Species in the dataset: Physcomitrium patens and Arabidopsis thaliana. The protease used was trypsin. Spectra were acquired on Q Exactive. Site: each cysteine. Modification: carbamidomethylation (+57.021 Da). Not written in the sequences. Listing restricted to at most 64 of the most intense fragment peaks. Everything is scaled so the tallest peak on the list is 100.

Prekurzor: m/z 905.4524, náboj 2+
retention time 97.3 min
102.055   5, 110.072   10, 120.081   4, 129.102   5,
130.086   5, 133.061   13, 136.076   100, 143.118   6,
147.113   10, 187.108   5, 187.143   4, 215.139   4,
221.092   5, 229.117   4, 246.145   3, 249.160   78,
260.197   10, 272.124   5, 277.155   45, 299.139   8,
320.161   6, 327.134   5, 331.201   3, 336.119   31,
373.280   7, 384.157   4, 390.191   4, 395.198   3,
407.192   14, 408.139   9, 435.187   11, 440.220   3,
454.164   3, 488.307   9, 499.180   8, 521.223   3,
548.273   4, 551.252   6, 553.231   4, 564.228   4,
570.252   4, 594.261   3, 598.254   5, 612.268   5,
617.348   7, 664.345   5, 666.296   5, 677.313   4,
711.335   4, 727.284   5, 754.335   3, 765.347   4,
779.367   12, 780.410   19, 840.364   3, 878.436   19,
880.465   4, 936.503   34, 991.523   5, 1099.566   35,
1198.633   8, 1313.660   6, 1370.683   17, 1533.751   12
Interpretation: LYYGDVYGVYEDILK (confidence 99%)
Elemental formula: C87H124N16O26; Error: +1.6 ppm; Bonds covered: 12 of 14; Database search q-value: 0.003; Protein: GDSL esterase/lipase (LOC112274425, A9T7R2); Protein positions: 303-317; Taxon: Physcomitrium patens; Order taken from the database: L1-Y2, G8-V9
Interpreted peaks:
102.055   5 immonium E, 110.072   10 ?, 120.081   4 ?, 129.102   5 y1-H2O,
130.086   5 y1-NH3, 133.061   13 ?, 136.076   100 immonium Y, 143.118   6 ?,
147.113   10 y1, 187.108   5 ?, 187.143   4 ?, 215.139   4 ?,
221.092   5 internal YG, 229.117   4 internal DI, 246.145   3 ?, 249.160   78 a2,
260.197   10 y2, 272.124   5 internal GDV, 277.155   45 b2, 299.139   8 internal YY-CO,
320.161   6 internal VYG, 327.134   5 internal YY, 331.201   3 ?, 336.119   31 internal YGD,
373.280   7 y3, 384.157   4 internal YYG, 390.191   4 ?, 395.198   3 ?,
407.192   14 ?, 408.139   9 internal YED, 435.187   11 internal YGDV, 440.220   3 b3,
454.164   3 ?, 488.307   9 y4, 499.180   8 internal YYGD, 521.223   3 internal YEDI,
548.273   4 ?, 551.252   6 ?, 553.231   4 ?, 564.228   4 ?,
570.252   4 ?, 594.261   3 b5-H2O, 598.254   5 ?, 612.268   5 b5,
617.348   7 y5, 664.345   5 ?, 666.296   5 ?, 677.313   4 ?,
711.335   4 b6, 727.284   5 ?, 754.335   3 ?, 765.347   4 ?,
779.367   12 ?, 780.410   19 y6, 840.364   3 ?, 878.436   19 ?,
880.465   4 ?, 936.503   34 y8, 991.523   5 ?, 1099.566   35 y9,
1198.633   8 y10, 1313.660   6 y11, 1370.683   17 y12, 1533.751   12 y13